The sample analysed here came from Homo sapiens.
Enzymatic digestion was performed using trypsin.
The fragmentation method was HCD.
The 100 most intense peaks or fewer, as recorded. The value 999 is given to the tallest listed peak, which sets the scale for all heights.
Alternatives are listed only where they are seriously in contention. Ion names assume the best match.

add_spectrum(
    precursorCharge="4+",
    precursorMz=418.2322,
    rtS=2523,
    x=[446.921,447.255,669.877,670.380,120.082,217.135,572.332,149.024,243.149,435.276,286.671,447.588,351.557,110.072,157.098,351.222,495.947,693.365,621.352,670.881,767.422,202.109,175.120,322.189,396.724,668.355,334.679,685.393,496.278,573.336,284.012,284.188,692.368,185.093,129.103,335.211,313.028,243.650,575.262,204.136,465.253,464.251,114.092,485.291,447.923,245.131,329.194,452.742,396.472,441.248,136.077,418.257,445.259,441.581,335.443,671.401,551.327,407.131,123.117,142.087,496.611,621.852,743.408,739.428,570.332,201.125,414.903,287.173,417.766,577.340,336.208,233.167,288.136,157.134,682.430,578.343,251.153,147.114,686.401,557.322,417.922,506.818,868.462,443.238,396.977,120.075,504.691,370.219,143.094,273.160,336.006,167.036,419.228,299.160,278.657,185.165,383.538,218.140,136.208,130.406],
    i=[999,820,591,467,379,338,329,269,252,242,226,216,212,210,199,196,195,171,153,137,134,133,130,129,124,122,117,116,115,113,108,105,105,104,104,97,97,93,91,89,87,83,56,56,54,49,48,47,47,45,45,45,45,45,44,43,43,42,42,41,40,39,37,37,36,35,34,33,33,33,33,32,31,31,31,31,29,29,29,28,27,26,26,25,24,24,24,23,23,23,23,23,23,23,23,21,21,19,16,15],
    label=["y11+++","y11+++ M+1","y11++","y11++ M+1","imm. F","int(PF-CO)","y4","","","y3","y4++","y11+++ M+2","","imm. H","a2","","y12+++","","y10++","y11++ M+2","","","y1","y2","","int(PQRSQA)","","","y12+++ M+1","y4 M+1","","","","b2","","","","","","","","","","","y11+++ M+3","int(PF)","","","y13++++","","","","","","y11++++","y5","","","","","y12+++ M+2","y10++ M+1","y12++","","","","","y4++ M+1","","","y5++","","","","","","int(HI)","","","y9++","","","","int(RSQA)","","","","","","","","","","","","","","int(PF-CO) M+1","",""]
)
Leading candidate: SPFPQRSQAVHIFR, confident, 99%
Mods: none; Precursor error: +8.9 ppm; Explained intensity: 62%; Cleavages seen: 10 of 13